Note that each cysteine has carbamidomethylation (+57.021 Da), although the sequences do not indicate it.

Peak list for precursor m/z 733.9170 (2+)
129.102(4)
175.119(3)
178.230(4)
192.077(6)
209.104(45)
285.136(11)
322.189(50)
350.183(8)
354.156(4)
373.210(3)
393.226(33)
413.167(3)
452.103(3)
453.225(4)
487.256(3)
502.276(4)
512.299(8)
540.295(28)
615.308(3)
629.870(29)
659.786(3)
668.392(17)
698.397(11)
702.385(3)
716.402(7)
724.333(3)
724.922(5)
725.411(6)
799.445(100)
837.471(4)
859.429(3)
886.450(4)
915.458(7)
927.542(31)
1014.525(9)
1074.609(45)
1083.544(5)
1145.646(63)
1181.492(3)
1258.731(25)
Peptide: AHIAFKPTVAQQR
Confidence in the match: secure, 99%
Mods: none
Formula: C66H107N21O17
Calculated monoisotopic mass: 1465.8154 Da
Error: +2.8 ppm
Explained intensity: 81%
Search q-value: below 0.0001
Residues the ladder does not order: P7-V9, A10-Q12
Annotated peaks: y1 175.119, b2 209.104, b3 322.189, b4 393.226, y4 502.276, a5 512.299, b5 540.295, y11^2+ 629.870, b6 668.392, y12^2+ 698.397, parent-NH3^2+ 725.411, y7 799.445, y8 927.542, y9 1074.609, y10 1145.646, y11 1258.731

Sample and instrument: The digesting enzyme was trypsin. Run on Orbitrap Fusion Lumos, fragmented with HCD.